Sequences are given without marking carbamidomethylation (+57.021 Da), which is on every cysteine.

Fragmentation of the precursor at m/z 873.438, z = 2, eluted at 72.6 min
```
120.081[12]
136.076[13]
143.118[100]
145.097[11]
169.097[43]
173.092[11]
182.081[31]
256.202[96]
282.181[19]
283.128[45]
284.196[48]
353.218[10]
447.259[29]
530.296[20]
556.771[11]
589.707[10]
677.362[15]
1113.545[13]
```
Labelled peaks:
182.081 → y1
283.128 → y2
447.259 → b4
120.081 → imm. F
136.076 → imm. Y
Matches:
#1 VTFVGFENVENVKTY (prob. 60%)

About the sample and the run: Digestion enzyme: trypsin. MS instrument: Q Exactive Plus | fragmentation: HCD.